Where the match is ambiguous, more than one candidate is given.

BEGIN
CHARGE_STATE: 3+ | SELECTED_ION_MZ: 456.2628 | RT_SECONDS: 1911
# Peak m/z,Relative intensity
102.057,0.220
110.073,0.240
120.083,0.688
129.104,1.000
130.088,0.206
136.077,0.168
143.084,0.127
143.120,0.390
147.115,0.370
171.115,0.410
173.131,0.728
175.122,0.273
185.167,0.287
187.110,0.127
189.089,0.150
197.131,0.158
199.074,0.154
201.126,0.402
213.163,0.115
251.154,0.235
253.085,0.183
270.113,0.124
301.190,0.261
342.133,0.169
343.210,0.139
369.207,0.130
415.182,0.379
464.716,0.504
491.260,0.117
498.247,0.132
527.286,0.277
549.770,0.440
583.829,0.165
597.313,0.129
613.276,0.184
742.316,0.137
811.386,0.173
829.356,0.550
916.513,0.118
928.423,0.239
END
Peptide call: TVIHNIEMKPGK
Confidence: very likely
Mods: none; Chemical formula: C60H103N17O17S; Monoisotopic mass: 1365.7439 Da; Explained intensity: 37%; Backbone bonds with an ion: 5 of 11; Precursor neutral mass: 1365.767 Da; Cleavage: one end was not made by the enzyme; Residues the ladder does not order: T1-V2, N5-K9, P10-G11
Ion assignments:
mz,ion
147.115,y1
301.190,y3
916.513,y8
527.286,y9++
583.829,y10++
201.126,b2
129.104,y1-H2O
130.088,y1-NH3
187.110,y2-NH3
173.131,a2
102.057,E immonium
110.073,H immonium

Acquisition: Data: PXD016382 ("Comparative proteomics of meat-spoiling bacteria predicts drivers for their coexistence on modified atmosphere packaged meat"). Sample conditions: material: bacterial cells; medium: meat simulation medium; time: exponential growth phase. Cleaved with trypsin. Instrument = Q Exactive HF-X; fragmentation = HCD.